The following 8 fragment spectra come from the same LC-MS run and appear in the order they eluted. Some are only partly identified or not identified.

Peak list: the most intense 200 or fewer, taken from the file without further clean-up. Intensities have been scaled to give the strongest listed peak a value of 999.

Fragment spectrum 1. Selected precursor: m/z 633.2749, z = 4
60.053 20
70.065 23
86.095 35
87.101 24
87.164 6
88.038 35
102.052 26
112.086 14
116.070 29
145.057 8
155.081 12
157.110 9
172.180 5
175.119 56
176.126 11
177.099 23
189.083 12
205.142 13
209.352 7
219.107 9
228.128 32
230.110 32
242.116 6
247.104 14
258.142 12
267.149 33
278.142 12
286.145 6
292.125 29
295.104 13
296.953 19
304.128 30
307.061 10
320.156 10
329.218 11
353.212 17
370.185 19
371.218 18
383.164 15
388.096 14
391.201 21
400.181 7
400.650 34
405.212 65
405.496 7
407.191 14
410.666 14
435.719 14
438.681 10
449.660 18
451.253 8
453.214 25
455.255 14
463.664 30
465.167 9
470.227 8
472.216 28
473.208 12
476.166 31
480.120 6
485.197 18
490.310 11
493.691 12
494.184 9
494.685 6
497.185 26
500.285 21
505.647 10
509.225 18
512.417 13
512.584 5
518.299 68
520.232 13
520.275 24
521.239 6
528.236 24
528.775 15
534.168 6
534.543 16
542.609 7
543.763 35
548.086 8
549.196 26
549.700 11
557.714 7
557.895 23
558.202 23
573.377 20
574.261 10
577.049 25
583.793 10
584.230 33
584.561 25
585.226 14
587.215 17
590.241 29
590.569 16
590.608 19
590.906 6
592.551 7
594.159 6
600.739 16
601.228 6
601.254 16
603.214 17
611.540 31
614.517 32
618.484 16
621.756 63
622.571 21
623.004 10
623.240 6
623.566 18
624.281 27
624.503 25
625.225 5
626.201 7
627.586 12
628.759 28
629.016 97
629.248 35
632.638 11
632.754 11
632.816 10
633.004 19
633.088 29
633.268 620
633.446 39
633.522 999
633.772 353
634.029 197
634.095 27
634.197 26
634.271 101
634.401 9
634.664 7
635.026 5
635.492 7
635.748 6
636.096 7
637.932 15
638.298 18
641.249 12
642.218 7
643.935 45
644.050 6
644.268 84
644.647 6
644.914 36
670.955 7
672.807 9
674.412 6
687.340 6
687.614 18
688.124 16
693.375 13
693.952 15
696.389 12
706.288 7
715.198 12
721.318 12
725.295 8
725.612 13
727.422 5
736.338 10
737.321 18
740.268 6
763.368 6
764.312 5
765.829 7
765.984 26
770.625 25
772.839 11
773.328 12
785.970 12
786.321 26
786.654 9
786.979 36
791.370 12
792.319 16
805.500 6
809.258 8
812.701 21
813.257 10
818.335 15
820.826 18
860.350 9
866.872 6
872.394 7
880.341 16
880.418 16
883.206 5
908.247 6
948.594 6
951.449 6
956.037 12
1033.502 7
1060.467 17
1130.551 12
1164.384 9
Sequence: no confident match
Precursor neutral mass: 2529.070 Da

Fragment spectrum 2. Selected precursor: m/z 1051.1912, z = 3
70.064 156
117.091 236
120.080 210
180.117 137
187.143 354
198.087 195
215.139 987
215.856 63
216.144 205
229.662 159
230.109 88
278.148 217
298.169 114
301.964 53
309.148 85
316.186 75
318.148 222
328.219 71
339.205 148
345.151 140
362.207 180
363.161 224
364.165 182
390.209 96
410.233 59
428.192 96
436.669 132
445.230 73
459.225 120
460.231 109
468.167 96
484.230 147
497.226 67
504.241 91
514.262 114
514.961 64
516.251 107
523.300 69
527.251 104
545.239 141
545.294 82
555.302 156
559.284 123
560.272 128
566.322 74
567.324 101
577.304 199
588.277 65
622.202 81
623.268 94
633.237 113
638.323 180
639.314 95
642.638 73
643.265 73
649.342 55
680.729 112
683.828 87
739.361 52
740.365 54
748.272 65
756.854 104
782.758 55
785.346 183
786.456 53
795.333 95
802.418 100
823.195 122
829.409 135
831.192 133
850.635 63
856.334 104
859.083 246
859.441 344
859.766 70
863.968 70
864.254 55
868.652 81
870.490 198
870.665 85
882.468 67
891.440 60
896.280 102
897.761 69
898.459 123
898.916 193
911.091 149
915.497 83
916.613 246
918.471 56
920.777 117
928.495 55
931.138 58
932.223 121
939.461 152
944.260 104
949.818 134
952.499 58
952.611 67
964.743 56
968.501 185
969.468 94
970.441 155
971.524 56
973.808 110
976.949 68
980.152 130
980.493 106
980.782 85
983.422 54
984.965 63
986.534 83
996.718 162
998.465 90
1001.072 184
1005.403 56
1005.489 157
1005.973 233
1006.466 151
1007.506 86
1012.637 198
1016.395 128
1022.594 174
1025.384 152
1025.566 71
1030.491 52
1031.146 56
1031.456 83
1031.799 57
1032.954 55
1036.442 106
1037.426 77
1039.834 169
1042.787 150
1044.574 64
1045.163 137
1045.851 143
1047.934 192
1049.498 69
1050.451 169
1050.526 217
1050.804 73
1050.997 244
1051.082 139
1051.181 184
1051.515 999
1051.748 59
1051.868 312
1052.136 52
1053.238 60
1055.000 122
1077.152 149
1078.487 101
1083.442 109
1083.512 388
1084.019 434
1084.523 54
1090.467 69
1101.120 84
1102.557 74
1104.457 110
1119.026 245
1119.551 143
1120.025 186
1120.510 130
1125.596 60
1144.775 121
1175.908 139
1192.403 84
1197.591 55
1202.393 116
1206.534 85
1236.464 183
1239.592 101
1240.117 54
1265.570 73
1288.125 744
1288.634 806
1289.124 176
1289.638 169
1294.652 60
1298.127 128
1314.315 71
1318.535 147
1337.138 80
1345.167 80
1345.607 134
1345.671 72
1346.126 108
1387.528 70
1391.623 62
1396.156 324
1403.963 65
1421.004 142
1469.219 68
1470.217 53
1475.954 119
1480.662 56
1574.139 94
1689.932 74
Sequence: TIFTNPQIAGVGATGEDLEEERTEYVVGR, 90%
Backbone bonds with an ion: 13 of 28 | Precursor neutral mass: 3150.552 Da | Specificity: one end was not made by the enzyme
Peak assignments:
mz,ion
683.828,y11++
740.365,y12++
976.949,y17++
1005.489,y18++
1055.000,y19++
1083.512,y20++
1119.026,y21++
1239.592,y23++
1288.125,y24++
1345.167,y25++
1469.219,y27++
215.139,b2
362.207,b3
577.304,b5
802.418,b7
915.497,b8
986.534,b9
559.284,b5-H2O
560.272,b5-NH3
898.459,b8-NH3
968.501,b9-H2O
1125.596,b11-NH3
187.143,a2
1045.163,p-H2O+++
1051.181,p+++
70.064,immonium P
120.080,immonium F
216.144,b2 M+1
1084.019,y20++ M+1
1084.523,y20++ M+2
1288.634,y24++ M+1
1345.671,y25++ M+1

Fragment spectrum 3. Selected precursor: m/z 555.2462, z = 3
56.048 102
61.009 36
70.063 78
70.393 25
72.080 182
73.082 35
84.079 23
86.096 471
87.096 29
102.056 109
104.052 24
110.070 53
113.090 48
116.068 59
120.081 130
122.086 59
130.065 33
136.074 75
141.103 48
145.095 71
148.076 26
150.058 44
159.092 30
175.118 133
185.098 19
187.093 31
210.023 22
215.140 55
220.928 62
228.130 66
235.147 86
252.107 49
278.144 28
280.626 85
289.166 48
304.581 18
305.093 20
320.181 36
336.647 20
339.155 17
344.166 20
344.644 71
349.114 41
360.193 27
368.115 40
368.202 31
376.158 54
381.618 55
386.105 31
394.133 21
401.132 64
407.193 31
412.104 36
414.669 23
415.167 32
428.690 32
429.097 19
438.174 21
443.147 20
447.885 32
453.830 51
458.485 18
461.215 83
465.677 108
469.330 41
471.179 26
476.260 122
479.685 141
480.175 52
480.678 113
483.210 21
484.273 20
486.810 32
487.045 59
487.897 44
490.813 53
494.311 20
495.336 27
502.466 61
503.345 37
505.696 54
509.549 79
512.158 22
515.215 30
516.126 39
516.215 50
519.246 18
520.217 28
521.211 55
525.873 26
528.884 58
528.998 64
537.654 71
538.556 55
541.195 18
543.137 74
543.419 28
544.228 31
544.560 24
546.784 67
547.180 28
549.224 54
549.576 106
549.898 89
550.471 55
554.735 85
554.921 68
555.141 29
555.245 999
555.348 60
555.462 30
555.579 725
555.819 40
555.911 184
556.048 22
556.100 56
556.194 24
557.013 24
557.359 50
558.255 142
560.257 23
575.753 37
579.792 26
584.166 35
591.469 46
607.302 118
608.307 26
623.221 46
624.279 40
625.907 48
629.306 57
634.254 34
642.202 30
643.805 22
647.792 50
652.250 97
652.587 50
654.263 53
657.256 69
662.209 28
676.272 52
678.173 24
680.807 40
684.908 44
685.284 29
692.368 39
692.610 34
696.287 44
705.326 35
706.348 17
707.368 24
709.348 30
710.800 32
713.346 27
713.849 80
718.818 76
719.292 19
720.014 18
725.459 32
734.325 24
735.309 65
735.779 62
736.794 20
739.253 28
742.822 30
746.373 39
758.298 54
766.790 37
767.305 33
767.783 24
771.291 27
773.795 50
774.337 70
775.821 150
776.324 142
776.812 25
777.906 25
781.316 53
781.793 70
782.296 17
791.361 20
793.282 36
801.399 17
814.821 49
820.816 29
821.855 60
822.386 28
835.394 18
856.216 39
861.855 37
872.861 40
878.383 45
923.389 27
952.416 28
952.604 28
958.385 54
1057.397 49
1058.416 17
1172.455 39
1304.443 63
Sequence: INGEYVDEVMMAVR and a calcium ion in place of two protons (+37.947 Da), position not fixed by the fragments, 35% or other, 65%
Precursor neutral mass: 1662.717 Da
Peak assignments:
mz,ion
175.118,y1
476.260,y4
607.302,y5
544.228,y9++
775.821,y13++
228.130,b2
1057.397,b9
767.305,y13-NH3++
72.080,immonium V
86.096,immonium L/I
102.056,immonium E
104.052,immonium M
136.074,immonium Y
73.082,immonium V M+1
608.307,y5 M+1
776.324,y13++ M+1

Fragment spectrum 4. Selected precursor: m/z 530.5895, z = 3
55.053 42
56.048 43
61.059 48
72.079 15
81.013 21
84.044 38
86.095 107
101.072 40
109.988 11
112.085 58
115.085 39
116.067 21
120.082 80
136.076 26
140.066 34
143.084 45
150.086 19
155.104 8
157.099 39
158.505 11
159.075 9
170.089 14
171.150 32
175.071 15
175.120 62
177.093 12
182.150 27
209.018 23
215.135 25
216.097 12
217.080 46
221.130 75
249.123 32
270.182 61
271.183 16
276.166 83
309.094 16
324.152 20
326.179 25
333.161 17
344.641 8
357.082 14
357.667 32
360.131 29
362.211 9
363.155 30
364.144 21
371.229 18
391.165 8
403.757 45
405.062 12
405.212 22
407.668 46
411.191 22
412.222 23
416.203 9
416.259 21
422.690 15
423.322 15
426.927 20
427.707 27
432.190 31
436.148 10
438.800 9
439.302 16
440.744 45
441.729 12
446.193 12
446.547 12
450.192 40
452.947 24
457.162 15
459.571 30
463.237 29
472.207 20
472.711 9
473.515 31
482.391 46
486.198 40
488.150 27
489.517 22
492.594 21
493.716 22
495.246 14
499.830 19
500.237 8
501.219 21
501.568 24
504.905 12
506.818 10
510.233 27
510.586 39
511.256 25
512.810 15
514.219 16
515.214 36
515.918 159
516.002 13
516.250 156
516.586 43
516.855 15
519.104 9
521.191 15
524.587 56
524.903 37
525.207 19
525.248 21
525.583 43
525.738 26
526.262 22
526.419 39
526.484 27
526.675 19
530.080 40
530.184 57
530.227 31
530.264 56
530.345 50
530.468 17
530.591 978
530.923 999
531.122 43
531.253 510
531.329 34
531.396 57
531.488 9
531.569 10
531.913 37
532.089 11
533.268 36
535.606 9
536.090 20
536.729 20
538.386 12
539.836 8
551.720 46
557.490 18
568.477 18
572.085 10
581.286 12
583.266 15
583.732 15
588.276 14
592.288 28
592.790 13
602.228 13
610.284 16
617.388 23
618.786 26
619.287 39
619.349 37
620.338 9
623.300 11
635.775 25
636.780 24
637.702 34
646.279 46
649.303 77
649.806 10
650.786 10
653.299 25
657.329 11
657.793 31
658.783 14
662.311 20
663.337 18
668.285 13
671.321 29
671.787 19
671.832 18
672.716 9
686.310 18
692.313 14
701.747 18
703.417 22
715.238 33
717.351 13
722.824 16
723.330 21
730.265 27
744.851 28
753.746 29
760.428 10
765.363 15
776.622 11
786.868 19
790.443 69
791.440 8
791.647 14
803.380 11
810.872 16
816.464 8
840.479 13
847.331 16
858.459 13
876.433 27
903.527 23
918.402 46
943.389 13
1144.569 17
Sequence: TFNTDLLQTLETR plus a calcium ion in place of two protons (+37.947 Da), site not determined, 40% or other, 60%
Precursor neutral mass: 1588.747 Da
Peak assignments:
mz,ion
175.120,y1
276.166,y2
405.212,y3
619.349,y5
671.321,y11++
744.851,y12++
249.123,b2
730.265,b6
662.311,y11-H2O++
221.130,a2
524.587,p-H2O+++
524.903,p-NH3+++
530.591,p+++
84.044,immonium E-H2O
86.095,immonium L/I
101.072,immonium Q
112.085,immonium R-NH3
120.082,immonium F
530.923,p+++ M+1
531.253,p+++ M+2

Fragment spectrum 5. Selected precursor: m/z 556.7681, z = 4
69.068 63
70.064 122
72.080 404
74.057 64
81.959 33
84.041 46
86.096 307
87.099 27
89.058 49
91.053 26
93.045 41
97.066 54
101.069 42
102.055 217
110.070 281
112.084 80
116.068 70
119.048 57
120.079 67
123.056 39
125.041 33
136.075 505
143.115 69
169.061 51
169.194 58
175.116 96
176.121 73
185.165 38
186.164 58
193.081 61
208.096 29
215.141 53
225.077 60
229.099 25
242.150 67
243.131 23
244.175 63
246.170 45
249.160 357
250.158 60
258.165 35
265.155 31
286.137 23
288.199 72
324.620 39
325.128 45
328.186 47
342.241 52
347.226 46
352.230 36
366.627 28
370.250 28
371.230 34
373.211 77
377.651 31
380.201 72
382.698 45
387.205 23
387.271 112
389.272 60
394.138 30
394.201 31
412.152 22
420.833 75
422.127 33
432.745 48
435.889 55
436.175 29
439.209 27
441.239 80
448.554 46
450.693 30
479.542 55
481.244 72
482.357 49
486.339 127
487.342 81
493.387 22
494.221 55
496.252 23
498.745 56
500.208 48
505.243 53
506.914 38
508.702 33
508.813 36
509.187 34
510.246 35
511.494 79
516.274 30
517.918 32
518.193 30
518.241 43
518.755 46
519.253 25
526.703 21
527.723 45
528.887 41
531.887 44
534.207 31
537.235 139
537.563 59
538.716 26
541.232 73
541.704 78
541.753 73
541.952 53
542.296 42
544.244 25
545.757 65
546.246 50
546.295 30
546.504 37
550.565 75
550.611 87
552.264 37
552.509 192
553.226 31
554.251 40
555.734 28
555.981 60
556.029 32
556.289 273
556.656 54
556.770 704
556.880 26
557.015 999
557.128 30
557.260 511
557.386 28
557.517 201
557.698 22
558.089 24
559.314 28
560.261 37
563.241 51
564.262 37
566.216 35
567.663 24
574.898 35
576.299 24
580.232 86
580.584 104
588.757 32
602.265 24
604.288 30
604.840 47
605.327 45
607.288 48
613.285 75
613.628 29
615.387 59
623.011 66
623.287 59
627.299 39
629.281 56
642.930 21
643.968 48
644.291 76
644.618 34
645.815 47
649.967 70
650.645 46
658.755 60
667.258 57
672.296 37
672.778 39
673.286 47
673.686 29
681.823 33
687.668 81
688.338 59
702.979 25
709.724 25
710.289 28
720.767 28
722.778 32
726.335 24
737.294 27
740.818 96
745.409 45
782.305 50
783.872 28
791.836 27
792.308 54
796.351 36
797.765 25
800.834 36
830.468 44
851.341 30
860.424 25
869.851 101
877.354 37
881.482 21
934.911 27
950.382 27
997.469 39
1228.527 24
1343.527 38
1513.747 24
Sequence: YIEGETVADVLDHEEVVLR, carrying a calcium ion in place of two protons (+37.947 Da) at an undetermined site, 70% or other, 30%
Precursor neutral mass: 2223.043 Da
Peak assignments:
mz,ion
175.116,y1
288.199,y2
387.271,y3
486.339,y4
615.387,y5
881.482,y7
441.239,y7++
604.840,y10++
649.967,y17+++
687.668,y18+++
1228.527,b11
740.818,b13++
869.851,b15++
370.250,y3-NH3
546.295,y9-H2O++
249.160,a2
552.264,p-H2O++++
552.509,p-NH3++++
286.137,int VAD
328.186,int DVL
72.080,immonium V
86.096,immonium L/I
102.055,immonium E
110.070,immonium H
136.075,immonium Y
87.099,immonium L/I M+1
487.342,y4 M+1

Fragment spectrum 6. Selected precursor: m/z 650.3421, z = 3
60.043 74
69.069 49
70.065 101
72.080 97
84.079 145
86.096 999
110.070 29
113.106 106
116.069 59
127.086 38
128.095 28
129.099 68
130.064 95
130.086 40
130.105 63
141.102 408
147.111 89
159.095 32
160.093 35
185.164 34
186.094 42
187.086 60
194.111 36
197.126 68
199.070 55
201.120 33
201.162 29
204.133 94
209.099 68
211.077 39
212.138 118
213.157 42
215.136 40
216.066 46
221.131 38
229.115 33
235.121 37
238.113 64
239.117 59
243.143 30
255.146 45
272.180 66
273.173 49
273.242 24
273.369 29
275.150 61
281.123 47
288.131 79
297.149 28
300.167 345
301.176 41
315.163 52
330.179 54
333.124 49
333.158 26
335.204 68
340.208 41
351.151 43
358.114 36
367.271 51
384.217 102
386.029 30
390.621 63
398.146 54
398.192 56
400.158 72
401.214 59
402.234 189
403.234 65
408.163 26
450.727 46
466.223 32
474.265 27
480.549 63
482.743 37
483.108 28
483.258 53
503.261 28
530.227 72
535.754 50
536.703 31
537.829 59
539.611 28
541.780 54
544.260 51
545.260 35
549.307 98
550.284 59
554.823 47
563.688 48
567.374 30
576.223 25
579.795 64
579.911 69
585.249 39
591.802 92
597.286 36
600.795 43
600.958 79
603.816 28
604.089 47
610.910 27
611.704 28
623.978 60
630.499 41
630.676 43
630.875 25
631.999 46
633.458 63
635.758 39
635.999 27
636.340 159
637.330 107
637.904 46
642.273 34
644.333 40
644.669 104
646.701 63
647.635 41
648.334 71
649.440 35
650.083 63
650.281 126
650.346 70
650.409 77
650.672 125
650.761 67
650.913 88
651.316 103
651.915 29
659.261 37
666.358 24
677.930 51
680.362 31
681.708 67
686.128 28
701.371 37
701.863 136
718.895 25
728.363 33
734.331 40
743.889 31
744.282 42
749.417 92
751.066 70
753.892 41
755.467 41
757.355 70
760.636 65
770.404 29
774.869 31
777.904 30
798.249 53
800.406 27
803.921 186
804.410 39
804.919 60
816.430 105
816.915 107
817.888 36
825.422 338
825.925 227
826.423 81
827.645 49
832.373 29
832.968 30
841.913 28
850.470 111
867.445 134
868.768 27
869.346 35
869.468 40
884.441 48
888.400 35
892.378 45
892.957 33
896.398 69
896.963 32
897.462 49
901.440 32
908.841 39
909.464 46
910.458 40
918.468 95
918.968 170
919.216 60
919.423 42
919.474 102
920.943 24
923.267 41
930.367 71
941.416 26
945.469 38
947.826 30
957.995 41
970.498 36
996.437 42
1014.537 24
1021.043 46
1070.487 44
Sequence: IWTFHGWK[Carbamyl]TLSFPTGK, 85% or other, 15%
Backbone bonds with an ion: 11 of 15 | Precursor neutral mass: 1948.004 Da
Peak assignments:
mz,ion
147.111,y1
204.133,y2
402.234,y4
549.307,y5
275.150,y5++
636.340,y6
749.417,y7
850.470,y8
701.371,y12++
825.422,y14++
918.468,y15++
300.167,b2
401.214,b3
550.284,b8++
600.795,b9++
130.086,y1-NH3
384.217,y4-H2O
816.430,y14-H2O++
816.915,y14-NH3++
909.464,y15-H2O++
591.802,b9-H2O++
648.334,b10-H2O++
892.957,b15-H2O++
272.180,a2
644.333,p-H2O+++
644.669,p-NH3+++
197.126,int TL-H2O
215.136,int TL
288.131,int WT
70.065,immonium P
86.096,immonium L/I
110.070,immonium H
403.234,y4 M+1
825.925,y14++ M+1
826.423,y14++ M+2
918.968,y15++ M+1
919.474,y15++ M+2

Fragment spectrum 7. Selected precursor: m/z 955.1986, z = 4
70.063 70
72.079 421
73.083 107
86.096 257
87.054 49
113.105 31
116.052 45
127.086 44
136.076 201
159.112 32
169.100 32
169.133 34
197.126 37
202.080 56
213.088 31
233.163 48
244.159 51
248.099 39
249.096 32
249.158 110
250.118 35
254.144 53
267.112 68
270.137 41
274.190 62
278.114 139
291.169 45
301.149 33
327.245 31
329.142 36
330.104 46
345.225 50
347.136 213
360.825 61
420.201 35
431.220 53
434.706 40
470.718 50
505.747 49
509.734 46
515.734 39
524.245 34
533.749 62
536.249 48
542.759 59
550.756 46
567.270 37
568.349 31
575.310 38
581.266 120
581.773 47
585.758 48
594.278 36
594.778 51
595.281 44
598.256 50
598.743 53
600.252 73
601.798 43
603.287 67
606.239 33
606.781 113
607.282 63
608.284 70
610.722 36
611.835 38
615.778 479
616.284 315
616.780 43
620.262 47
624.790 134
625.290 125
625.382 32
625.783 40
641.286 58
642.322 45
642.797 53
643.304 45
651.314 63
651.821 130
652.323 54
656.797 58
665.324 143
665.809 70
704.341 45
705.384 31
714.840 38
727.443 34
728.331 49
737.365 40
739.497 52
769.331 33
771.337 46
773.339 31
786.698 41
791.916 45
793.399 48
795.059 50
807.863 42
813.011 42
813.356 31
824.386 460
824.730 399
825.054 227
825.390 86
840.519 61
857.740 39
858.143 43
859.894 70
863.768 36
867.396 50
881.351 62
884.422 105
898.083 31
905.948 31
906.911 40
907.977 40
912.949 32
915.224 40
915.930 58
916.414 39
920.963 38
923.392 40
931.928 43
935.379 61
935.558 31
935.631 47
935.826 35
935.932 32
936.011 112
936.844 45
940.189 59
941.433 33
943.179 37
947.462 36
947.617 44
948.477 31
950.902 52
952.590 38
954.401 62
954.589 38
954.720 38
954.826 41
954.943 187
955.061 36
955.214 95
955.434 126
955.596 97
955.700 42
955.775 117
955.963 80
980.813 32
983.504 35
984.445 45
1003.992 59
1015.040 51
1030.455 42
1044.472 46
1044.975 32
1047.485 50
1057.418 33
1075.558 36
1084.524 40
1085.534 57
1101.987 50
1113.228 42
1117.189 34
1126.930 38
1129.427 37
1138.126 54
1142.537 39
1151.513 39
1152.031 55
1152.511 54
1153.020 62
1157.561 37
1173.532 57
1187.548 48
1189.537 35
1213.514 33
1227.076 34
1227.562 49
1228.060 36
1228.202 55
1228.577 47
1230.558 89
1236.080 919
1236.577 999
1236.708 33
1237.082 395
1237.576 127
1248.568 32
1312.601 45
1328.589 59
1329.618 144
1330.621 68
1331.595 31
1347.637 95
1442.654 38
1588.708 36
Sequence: EHGFEK[Carbamyl]LYNSVPATNEGAIEFLEDHGWETEAVR, 70% or [Carbamyl]-EHGFEKLYNSVPATNEGAIEFLEDHGWETEAVR, 10% or other, 20%
Precursor neutral mass: 3816.765 Da
Peak assignments (first sequence):
mz,ion
274.190,y2
345.225,y3
575.310,y5
947.462,y8
1084.524,y9
542.759,y9++
1328.589,y11
1588.708,y13
915.930,y15++
1044.472,y18++
1152.031,y20++
1187.548,y21++
1236.080,y22++
824.386,y22+++
267.112,b2
600.252,b5
771.337,b6
884.422,b7
1047.485,b8
524.245,b8++
581.266,b9++
1248.568,b10
624.790,b10++
1347.637,b11
533.749,y9-H2O++
1227.076,y22-H2O++
1227.562,y22-NH3++
249.096,b2-H2O
867.396,b7-NH3
1030.455,b8-NH3
515.734,b8-NH3++
1230.558,b10-H2O
615.778,b10-H2O++
1329.618,b11-H2O
665.324,b11-H2O++
665.809,b11-NH3++
169.133,int VP-CO
197.126,int VP
202.080,int NS
250.118,int YN-CO
278.114,int YN
301.149,int EK[Carbamyl]
70.063,immonium P
72.079,immonium V
86.096,immonium L/I
87.054,immonium N
136.076,immonium Y
581.773,b9++ M+1
616.284,b10-H2O++ M+1
616.780,b10-H2O++ M+2
625.290,b10++ M+1
1044.975,y18++ M+1
1228.060,y22-NH3++ M+1
1236.577,y22++ M+1
1237.082,y22++ M+2
1237.576,y22++ M+3
1330.621,b11-H2O M+1

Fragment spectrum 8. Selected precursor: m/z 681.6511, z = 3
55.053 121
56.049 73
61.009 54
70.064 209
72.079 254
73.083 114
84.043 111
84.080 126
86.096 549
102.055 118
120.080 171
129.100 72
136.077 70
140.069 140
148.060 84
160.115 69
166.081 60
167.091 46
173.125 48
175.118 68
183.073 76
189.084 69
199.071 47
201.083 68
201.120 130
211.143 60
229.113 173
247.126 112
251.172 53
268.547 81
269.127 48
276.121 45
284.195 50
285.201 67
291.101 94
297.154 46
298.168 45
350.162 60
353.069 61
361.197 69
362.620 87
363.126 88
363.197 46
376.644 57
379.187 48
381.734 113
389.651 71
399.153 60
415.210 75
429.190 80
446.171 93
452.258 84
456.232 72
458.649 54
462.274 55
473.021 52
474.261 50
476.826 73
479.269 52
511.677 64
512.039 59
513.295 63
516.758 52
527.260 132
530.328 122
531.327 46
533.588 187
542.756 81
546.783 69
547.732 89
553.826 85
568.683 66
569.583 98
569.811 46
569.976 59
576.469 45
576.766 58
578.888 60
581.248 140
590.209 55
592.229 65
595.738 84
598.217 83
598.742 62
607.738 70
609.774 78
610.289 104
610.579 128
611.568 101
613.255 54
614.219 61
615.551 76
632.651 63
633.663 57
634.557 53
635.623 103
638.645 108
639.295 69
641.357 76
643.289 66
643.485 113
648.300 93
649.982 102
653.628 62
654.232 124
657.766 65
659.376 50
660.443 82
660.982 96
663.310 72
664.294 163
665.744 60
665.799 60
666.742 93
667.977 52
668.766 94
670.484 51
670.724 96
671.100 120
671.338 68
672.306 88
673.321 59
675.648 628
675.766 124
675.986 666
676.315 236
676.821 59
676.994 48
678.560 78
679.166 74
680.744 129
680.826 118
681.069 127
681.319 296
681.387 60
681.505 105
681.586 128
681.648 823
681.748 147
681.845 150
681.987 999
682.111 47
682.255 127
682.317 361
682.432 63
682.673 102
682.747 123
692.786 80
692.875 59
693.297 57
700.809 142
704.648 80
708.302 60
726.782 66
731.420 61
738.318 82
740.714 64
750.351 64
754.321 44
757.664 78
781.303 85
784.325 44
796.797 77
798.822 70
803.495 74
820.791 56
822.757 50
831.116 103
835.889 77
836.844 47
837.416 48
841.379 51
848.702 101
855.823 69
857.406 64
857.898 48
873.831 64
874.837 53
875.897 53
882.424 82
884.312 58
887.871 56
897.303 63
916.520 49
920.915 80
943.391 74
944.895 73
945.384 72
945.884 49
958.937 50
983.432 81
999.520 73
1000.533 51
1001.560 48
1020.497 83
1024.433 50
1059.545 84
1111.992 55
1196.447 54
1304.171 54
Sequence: unassigned
Precursor neutral mass: 2041.931 Da

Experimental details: The origin of the sample is Haloferax mediterranei ATCC 33500. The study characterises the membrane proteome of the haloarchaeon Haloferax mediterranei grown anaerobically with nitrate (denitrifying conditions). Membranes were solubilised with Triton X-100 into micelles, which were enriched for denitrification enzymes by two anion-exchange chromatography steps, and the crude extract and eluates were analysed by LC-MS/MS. Cleavage enzyme: trypsin. Peptide fragmentation: CID.